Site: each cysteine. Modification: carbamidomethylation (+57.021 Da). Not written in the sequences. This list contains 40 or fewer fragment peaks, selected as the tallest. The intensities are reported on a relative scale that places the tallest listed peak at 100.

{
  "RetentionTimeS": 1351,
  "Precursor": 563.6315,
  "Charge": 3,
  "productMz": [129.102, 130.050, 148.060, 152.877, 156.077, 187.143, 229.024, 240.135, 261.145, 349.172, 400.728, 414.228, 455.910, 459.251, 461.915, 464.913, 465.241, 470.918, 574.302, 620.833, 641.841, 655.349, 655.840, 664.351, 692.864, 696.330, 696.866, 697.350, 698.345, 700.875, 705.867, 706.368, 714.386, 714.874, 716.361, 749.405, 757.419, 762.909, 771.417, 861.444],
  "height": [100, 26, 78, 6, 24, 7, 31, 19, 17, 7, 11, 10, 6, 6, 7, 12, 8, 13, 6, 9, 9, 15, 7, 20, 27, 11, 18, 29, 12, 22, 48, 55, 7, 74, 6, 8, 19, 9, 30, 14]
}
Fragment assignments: 148.060: y1; 261.145: y2; 861.444: y7; 620.833: b10^2+; 664.351: b11^2+; 714.874: b12^2+; 771.417: b13^2+; 130.050: y1-H2O; 716.361: y6-NH3; 240.135: b2-H2O; 697.350: b6-H2O; 655.349: b11-H2O^2+; 655.840: b11-NH3^2+; 705.867: b12-H2O^2+; 706.368: b12-NH3^2+; 762.909: b13-NH3^2+
Peptide matches:
* KEKEEAIQRQSTLE - high, 90%
Mods: none; Chemical formula: C70H121N21O27; Calculated mass: 1687.8741 Da; Precursor mass error: -0.8 ppm; Share of listed intensity explained: 54%; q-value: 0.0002; Species: Homo sapiens; Measured neutral mass: 1687.873 Da

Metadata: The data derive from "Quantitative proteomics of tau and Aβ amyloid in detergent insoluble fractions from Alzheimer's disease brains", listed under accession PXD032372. Organism of origin: Homo sapiens. Recorded for this sample: material: frontal cortex; clinical group: Alzheimer's disease. Digest: Lys-N. MS/MS on Orbitrap Eclipse, fragmentation by HCD.